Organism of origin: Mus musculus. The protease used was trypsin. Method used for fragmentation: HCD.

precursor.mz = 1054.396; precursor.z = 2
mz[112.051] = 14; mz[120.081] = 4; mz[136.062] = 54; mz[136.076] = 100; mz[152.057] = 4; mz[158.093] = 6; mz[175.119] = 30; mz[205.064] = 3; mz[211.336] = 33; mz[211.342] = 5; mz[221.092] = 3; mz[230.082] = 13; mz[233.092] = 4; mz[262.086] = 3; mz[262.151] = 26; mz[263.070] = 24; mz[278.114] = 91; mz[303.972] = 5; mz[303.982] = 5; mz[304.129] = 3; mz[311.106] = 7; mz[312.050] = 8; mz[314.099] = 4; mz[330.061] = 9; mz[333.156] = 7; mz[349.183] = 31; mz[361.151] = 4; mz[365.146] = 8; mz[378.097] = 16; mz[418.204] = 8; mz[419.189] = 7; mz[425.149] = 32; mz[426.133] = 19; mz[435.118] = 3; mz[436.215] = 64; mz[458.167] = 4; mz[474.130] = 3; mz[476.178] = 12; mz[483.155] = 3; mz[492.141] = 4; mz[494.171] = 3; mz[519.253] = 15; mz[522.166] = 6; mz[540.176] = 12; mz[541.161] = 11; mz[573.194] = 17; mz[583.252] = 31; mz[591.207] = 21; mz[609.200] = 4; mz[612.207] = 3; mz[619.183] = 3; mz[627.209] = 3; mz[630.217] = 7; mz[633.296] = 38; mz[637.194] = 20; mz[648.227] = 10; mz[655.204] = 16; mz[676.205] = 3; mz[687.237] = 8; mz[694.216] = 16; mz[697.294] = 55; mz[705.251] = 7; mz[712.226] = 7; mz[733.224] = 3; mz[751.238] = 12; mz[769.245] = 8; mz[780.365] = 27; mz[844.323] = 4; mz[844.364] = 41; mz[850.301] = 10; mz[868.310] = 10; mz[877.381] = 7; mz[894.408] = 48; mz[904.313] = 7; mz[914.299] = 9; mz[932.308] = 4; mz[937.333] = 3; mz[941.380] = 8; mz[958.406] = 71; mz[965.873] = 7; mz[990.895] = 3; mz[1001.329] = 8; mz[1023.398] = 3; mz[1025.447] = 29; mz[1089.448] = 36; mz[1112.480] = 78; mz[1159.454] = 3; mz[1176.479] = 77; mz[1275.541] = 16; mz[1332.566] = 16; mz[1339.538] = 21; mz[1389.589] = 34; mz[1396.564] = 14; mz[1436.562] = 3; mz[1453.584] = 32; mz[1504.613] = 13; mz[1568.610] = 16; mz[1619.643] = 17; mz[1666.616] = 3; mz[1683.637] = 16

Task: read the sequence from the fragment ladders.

The precursor m/z of 1054.396 at charge 2+ translates to a neutral mass of 2106.777 Da.

y ladder, starting at 19.018 for water plus a proton, read from the C-terminus:
y1 175.119: +156.101 = R
y2 262.151: +87.032 = S
y3 349.183: +87.032 = S
y4 436.215: +87.032 = S
y5 583.252: +147.037 = M(+15.99)
y6 697.294: +114.042 = N
y7 844.364: +147.070 = F
y8 958.406: +114.042 = N
y9 1089.448: +131.042 = M
y10 1176.479: +87.031 = S
y11 1339.538: +163.059 = Y
y12 1396.564: +57.026 = G
y13 1453.584: +57.020 = G
y14 1568.610: +115.026 = D
y15 1683.637: +115.027 = D
Step from the final y ion to the whole peptide (MH+): 424.15 = a gap, not read here

b ions read from the N-terminal end; the starting point is a proton (1.007):
b(n) 278.114: +277.107 = a gap that fits N + Y (order open)
b(n) 425.149: +147.035 = M(+15.99)
b(n) 540.176: +115.027 = D
b(n) 655.204: +115.028 = D
b(n) 712.226: +57.022 = G
b(n) 769.245: +57.019 = G
b(n) 932.308: +163.063 = Y

From these steps alone: [gap 277.107]M(ox)DDGGYSMNFNM(ox)SSSR.

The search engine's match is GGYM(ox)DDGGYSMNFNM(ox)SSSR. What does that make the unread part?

The gap of 277.107 is GGY, calculated 277.106.
Calculated mass 2106.772 Da; observed 2106.777 Da.

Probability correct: 99%
Fragment matches:
| m/z | ion |
|---|---|
| 120.08 | imm F |
| 136.08 | imm Y |
| 158.09 | y1-NH3 |
| 175.12 | y1 |
| 221.09 | int GY |
| 262.09 | int NM(ox) |
| 262.15 | y2 |
| 263.07 | int M(ox)D |
| 278.11 | b3 |
| 311.11 | int YM(ox) |
| 349.18 | y3 |
| 361.15 | b4-CH4SO |
| 365.15 | int GGYS |
| 378.10 | int M(ox)DD |
| 418.20 | y4-H2O |
| 419.19 | y4-NH3 |
| 425.15 | b4 |
| 426.13 | int YM(ox)D |
| 435.12 | int M(ox)DDG |
| 436.22 | y4 |
| 476.18 | b5-CH4SO |
| 483.16 | int GYM(ox)D |
| 519.25 | y5-CH4SO |
| 522.17 | b5-H2O |
| 540.18 | b5 |
| 541.16 | int YM(ox)DD |
| 583.25 | y5 |
| 591.21 | b6-CH4SO |
| 627.21 | a6 |
| 633.30 | y6-CH4SO |
| 637.19 | b6-H2O |
| 648.23 | b7-CH4SO |
| 655.20 | b6 |
| 694.22 | b7-H2O |
| 697.29 | y6 |
| 705.25 | b8-CH4SO |
| 712.23 | b7 |
| 751.24 | b8-H2O |
| 769.25 | b8 |
| 780.37 | y7-CH4SO |
| 844.36 | y7 |
| 868.31 | b9-CH4SO |
| 894.41 | y8-CH4SO |
| 904.31 | a9 |
| 914.30 | b9-H2O |
| 932.31 | b9 |
| 941.38 | y8-NH3 |
| 958.41 | y8 |
| 1001.33 | b10-H2O |
| 1025.45 | y9-CH4SO |
| 1089.45 | y9 |
| 1112.48 | y10-CH4SO |
| 1159.45 | y10-NH3 |
| 1176.48 | y10 |
| 1275.54 | y11-CH4SO |
| 1332.57 | y12-CH4SO |
| 1339.54 | y11 |
| 1389.59 | y13-CH4SO |
| 1396.56 | y12 |
| 1436.56 | y13-NH3 |
| 1453.58 | y13 |
| 1504.61 | y14-CH4SO |
| 1568.61 | y14 |
| 1619.64 | y15-CH4SO |
| 1666.62 | y15-NH3 |
| 1683.64 | y15 |